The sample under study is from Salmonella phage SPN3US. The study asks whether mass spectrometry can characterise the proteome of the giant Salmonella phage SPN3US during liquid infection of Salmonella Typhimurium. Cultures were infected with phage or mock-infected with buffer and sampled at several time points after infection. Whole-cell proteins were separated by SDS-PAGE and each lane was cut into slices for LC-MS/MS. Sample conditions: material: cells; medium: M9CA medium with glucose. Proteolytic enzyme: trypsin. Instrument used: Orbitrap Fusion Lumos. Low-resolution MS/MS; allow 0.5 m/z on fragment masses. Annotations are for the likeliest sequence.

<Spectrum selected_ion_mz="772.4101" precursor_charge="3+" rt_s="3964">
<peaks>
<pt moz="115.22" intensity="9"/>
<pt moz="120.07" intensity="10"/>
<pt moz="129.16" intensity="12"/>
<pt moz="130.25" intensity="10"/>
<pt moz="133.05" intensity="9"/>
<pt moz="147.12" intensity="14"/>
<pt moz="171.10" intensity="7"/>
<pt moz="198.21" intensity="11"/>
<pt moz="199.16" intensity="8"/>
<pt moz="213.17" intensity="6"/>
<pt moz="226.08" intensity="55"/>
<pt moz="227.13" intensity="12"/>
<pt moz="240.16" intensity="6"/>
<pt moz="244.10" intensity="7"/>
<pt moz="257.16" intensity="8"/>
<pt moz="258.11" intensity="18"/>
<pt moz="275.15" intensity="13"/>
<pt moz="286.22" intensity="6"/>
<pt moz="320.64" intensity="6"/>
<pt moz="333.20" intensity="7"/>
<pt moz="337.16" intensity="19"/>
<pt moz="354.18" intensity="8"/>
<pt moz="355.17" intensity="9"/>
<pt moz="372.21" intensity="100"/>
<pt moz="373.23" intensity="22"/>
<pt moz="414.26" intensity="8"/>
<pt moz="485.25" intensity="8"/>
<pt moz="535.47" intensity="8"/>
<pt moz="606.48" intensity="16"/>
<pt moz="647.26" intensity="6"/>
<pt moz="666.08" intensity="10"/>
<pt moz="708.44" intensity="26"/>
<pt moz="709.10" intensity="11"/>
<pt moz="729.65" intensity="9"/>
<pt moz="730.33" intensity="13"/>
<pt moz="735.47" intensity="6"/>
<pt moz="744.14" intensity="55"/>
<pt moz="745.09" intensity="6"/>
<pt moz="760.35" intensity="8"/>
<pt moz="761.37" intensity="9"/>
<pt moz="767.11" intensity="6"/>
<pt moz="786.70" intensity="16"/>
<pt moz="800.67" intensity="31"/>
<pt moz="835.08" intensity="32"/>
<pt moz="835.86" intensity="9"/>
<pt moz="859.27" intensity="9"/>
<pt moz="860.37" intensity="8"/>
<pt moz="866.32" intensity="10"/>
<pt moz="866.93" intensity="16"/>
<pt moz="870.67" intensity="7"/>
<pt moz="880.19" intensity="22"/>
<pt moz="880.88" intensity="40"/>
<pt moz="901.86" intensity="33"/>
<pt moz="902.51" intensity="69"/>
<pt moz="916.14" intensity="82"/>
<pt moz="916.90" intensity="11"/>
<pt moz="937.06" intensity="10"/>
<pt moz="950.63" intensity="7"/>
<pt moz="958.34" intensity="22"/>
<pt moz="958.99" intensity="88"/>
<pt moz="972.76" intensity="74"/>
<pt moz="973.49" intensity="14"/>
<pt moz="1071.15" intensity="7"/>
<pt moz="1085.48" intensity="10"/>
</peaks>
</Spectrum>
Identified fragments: y1 at 147.12; y2 at 275.15; y3 at 372.21; y4 at 485.25; b2 at 258.11; b3 at 414.26; b5++ at 320.64; b7 at 870.67; b12++ at 606.48; b14++ at 708.44; b15++ at 744.14; b16++ at 800.67; b17++ at 880.88; b18++ at 916.14; b19++ at 972.76; b21++ at 1085.48; y2-H2O at 257.16; y3-H2O at 354.18; y3-NH3 at 355.17; b2-H2O at 240.16; Imm-F at 120.07; y3 M+1 at 373.23
Best candidate: TRRPEVMGGLGGFGALC[+57.0215]ALPQK - very high
Modified residues: carbamidomethylation on C17
Precursor error: +2.0 ppm
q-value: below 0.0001
Precursor neutral mass: 2314.208 Da
Order not shown by the fragments: T1-R2, P4-E5, V6-M7, G8-G12, F13-G14